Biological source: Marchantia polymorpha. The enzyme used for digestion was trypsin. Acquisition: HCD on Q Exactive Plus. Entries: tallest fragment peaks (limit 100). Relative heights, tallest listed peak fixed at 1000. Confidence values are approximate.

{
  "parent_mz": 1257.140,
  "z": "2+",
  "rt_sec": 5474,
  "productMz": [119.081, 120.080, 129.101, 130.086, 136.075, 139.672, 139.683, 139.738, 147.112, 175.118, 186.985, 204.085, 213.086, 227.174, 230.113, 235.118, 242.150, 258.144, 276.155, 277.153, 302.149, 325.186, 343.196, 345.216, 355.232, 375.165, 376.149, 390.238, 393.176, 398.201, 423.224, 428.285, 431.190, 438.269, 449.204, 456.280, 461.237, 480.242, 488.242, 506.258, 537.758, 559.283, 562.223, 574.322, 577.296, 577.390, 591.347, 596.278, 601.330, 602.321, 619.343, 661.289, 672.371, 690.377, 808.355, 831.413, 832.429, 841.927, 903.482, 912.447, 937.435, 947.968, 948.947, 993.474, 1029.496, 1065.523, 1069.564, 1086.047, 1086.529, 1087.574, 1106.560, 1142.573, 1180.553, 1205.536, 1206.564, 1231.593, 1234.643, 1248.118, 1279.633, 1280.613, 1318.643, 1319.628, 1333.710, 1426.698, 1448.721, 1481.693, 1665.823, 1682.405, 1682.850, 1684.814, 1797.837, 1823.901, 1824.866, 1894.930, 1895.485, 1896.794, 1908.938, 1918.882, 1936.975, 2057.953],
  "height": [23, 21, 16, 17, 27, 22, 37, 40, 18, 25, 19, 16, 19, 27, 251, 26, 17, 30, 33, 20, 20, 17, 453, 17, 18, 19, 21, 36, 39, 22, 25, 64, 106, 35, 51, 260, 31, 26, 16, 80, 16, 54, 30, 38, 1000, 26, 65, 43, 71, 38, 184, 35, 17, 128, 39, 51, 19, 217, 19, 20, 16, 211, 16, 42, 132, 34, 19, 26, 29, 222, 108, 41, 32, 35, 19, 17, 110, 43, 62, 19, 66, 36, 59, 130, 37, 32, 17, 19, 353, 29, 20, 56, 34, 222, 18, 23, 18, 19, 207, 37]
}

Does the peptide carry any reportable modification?
Nope.

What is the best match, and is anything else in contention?
TQLLYPDPHDVFPSNVLPGFEK
Reliability: 99%

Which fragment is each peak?
120.08 [imm(F)], 129.10 [y1-H2O], 130.09 [y1-NH3], 136.08 [imm(Y)], 147.11 [y1], 213.09 [b2-NH3], 227.17 [LL internal], 230.11 [b2], 235.12 [PH internal], 242.15 [QL internal], 258.14 [y2-H2O], 276.16 [y2], 277.15 [LY internal], 302.15 [PGF internal], 325.19 [b3-H2O], 343.20 [b3], 355.23 [QLL internal], 376.15 [YPD internal], 390.24 [LLY internal], 398.20 [PSNV internal], 423.22 [y3], 428.29 [a4], 431.19 [PGFE internal], 438.27 [b4-H2O], 456.28 [b4], 480.24 [y4], 559.28 [y5-H2O], 562.22 [PDPHD internal], 577.30 [y5], 591.35 [a5], 596.28 [PHDVF internal], 601.33 [b5-H2O], 602.32 [b5-NH3], 619.34 [b5], 661.29 [PDPHDV internal], 672.37 [y6-H2O], 690.38 [y6], 831.41 [b7], 841.93 [y15^2], 903.48 [y8], 912.45 [b16^2], 947.97 [y17^2], 1029.50 [y18^2], 1065.52 [b9], 1069.56 [y10-H2O], 1086.05 [y19^2], 1087.57 [y10], 1142.57 [y20^2], 1180.55 [b10], 1234.64 [y11], 1248.12 [p-H2O^2], 1279.63 [b11], 1333.71 [y12], 1426.70 [b12], 1448.72 [y13], 1665.82 [y15-NH3], 1682.85 [y15], 1823.90 [b16], 1894.93 [y17], 1936.98 [b17]

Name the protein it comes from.
Glucose-6-phosphate isomerase (AXG93_4893s1020, A0A176WKM1), residues 632 to 653 (shared; other genes: 1).

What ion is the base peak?
What appears at m/z 577.296 is y5, namely the last 5 residues (PGFEK), charge 1+.

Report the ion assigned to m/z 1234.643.
Peak at m/z 1234.643, assigned y11: the last 11 residues (FPSNVLPGFEK), charge 1+.

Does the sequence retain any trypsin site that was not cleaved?
Count: 0.